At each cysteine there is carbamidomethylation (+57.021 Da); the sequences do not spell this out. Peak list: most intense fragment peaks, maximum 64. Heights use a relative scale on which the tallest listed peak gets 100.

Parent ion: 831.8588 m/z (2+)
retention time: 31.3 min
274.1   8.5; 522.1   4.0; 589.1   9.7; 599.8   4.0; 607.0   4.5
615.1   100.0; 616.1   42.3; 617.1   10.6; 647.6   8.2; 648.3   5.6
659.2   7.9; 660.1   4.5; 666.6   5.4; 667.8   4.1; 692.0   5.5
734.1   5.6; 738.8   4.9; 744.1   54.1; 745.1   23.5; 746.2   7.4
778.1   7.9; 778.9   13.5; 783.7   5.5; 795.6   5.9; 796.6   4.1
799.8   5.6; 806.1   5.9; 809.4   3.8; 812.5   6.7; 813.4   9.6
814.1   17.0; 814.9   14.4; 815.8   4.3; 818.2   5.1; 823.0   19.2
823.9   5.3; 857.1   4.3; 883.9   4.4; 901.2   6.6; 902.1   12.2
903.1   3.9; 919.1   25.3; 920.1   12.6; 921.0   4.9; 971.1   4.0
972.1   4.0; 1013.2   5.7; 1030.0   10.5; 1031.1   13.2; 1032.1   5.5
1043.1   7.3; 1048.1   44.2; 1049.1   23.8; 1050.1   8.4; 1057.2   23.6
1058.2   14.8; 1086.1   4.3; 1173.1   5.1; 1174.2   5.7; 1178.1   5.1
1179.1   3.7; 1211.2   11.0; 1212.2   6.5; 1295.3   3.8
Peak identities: 274.1 = y2; 615.1 = y5; 616.1 = y5 iso1; 692.0 = b7; 738.8 = y13++; 744.1 = y6; 745.1 = y6 iso1; 778.1 = a8; 806.1 = b8; 857.1 = y7; 901.2 = b9-H2O; 902.1 = b9-NH3; 903.1 = b9-NH3 iso1; 919.1 = b9; 920.1 = b9 iso1; 1030.0 = b10-H2O; 1031.1 = b10-NH3; 1032.1 = b10-NH3 iso1; 1048.1 = b10; 1049.1 = b10 iso1
Top hit: ADTDSSDNIEPEDVR - near certain
PTMs: none; Formula: C65H103N19O32; Calculated mass: 1661.7017 Da; Intensity explained: 56%; Backbone bonds with an ion: 6 of 14; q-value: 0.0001; Order taken from the database: A1-D2, T3-D7, P11-D13, V14-R15

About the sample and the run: Cleaved with trypsin. Ion dissociation was performed by CID. Fragments were measured at unit resolution, so match them within 0.5 m/z.